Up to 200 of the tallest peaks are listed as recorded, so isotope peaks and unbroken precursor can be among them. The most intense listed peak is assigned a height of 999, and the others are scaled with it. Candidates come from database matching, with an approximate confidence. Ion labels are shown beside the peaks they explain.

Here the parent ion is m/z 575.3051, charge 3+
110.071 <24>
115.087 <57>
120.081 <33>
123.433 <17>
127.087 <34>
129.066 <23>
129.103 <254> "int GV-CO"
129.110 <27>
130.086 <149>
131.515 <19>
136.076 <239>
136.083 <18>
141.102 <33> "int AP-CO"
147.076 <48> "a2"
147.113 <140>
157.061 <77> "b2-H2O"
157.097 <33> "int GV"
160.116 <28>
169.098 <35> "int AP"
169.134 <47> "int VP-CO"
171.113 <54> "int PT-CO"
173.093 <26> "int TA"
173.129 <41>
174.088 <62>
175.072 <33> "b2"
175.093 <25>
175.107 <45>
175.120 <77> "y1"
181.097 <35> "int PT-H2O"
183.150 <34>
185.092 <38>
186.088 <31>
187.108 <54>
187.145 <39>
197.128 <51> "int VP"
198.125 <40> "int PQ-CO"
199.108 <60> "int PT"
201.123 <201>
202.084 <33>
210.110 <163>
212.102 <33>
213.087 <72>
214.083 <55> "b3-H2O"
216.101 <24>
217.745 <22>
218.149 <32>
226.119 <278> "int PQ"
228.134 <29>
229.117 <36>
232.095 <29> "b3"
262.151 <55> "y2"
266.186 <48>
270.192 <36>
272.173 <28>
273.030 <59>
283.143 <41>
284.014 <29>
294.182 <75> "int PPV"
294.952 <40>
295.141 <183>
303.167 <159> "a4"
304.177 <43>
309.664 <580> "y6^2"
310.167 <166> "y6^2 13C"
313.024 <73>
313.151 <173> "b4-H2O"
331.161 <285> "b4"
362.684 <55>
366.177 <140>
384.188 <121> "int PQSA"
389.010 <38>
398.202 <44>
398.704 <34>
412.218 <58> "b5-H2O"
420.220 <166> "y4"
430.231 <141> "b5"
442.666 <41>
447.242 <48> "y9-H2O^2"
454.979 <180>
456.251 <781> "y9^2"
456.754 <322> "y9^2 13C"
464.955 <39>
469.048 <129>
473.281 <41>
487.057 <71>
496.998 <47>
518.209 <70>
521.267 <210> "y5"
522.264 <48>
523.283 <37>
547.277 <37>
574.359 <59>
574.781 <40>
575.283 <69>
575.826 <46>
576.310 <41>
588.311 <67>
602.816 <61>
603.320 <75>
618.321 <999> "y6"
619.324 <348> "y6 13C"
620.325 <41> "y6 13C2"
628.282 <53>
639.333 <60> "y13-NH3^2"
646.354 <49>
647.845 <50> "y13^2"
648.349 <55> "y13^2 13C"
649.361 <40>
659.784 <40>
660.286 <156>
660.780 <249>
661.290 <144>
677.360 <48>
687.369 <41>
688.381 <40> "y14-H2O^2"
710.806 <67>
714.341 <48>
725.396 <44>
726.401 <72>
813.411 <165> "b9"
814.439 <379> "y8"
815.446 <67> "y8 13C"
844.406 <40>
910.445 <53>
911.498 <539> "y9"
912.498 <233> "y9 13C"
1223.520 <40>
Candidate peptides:
1. SSGVVPQSAPPVPTASSR, 99%
Modifications: none
Chemical formula: C73H122N22O26
Calculated mass: 1722.8901 Da
Precursor mass error: +2.0 ppm
Explained intensity: 60%
Bond coverage: 11 of 17
Protein: ETS translocation variant 3 (ETV3, P41162)
Protein positions: 132-149
Residues whose order the peaks leave open: P6-A9, P11-V12, A15-S16

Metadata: The sample was sourced from Homo sapiens. Proteins were cut into peptides with trypsin. Peptides were fragmented with HCD.